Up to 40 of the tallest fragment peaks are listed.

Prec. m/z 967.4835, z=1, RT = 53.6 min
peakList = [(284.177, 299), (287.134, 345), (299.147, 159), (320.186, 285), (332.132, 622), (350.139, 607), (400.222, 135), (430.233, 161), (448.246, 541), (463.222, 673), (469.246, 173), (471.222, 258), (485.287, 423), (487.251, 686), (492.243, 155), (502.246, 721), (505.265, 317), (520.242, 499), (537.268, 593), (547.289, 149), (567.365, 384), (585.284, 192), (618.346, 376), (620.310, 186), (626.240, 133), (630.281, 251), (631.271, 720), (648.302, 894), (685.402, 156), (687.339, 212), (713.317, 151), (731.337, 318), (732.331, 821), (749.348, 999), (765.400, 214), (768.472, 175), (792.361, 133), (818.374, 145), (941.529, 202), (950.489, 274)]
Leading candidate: DSFLGQTSI
Certainty: 99%
Modified residues: none | Formula: C42H66N10O16 | Error: +10.7 ppm | Protein match: SEC23-interacting protein (SEC23IP, Q9Y6Y8) | Location: 64-72 | Organism: Homo sapiens
Identified fragments:
y3 320.186
y4 448.246
y5 505.265
y6 618.346
y7 765.400
b3 350.139
b4 463.222
b5 520.242
b6 648.302
b7 749.348
y4-H2O 430.233
y5-H2O 487.251
b5-H2O 502.246
b6-H2O 630.281
b6-NH3 631.271
b7-H2O 731.337
b7-NH3 732.331
b8-H2O 818.374
a5 492.243
a6 620.310
GQT internal 287.134
LGQT internal 400.222

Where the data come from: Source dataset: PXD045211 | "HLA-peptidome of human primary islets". Species: Homo sapiens. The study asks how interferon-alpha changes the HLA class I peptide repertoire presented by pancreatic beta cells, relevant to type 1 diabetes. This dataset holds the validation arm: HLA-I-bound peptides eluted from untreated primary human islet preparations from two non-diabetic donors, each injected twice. Sample conditions: material: pancreatic islets; clinical group: non-diabetic donor; treatment: none (untreated); extract: HLA class I-bound peptides (W6/32 immunoprecipitation). There was no protease digestion in this experiment. Acquired on timsTOF SCP.